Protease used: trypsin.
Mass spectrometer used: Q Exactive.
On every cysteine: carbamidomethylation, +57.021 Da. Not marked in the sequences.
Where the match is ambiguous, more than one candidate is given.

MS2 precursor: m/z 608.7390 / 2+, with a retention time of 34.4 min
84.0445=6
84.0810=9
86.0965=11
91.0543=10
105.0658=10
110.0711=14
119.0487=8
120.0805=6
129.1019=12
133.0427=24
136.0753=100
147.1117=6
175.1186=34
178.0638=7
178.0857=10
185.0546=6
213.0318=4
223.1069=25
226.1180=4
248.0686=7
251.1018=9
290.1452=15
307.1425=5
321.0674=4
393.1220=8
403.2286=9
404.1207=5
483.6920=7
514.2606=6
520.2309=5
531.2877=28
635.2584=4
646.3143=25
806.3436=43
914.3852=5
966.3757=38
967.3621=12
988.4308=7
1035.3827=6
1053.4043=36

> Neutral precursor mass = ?
Subtract 1.00728 from the m/z and multiply the result by 2: 1215.463 Da.

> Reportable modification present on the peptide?
No.

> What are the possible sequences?
YSCCDQIDR
Confidence: firm, 99%

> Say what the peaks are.
84.0445 immonium Q-NH3, 86.0965 immonium L/I, 133.0427 immonium C(cam), 136.0753 immonium Y, 175.1186 y1, 223.1069 a2, 248.0686 int SC, 251.1018 b2, 290.1452 y2, 321.0674 int CC, 393.1220 b3-H2O, 403.2286 y3, 404.1207 int CDQ, 483.6920 y7++, 514.2606 y4-NH3, 531.2877 y4, 646.3143 y5, 806.3436 y6, 966.3757 y7, 1053.4043 y8